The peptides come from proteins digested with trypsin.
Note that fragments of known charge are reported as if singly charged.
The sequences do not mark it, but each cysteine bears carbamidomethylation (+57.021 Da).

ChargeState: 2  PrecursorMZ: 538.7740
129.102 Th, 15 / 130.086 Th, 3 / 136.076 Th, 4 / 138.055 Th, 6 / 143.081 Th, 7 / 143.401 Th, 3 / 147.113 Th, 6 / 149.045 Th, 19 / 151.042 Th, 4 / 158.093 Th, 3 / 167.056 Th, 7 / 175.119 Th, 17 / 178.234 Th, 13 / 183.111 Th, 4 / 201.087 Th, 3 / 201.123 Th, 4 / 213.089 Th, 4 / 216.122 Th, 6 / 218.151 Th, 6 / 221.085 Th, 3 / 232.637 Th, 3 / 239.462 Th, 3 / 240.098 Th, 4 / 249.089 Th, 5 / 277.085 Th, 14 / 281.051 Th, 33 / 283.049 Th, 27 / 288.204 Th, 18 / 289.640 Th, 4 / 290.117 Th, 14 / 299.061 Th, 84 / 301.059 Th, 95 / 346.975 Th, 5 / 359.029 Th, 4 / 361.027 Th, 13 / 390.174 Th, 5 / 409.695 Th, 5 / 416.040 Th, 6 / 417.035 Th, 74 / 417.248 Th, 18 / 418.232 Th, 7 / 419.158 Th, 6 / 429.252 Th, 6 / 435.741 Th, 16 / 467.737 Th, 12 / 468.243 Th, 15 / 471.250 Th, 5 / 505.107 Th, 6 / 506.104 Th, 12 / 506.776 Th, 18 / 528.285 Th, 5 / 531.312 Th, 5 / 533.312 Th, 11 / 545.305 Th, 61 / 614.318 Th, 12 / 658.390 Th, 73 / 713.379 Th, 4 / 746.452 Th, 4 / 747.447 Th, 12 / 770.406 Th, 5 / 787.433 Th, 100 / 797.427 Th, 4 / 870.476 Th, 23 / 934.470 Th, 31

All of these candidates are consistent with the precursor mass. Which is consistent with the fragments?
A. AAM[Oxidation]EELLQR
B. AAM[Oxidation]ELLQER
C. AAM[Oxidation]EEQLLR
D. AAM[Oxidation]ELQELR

Option D: AAM[Oxidation]ELQELR. Compare the matched b and y ions: 8 for A, 9 for B, 9 for C and 11 for D.

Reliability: very strong, 99%
Peak assignments: y6 at 787.433; y5 at 658.390; y4 at 545.305; y7 at 934.470; y7-CH4SO at 870.476; precursor-CH4SO++ at 506.776; y3 at 417.248; y2 at 288.204; y1 at 175.119; y7-CH4SO++ at 435.741; b5-CH4SO at 468.243; b3 at 290.117; y7++ at 467.737; b2 at 143.081; b4 at 419.158; y6-NH3 at 770.406; y1-NH3 at 158.093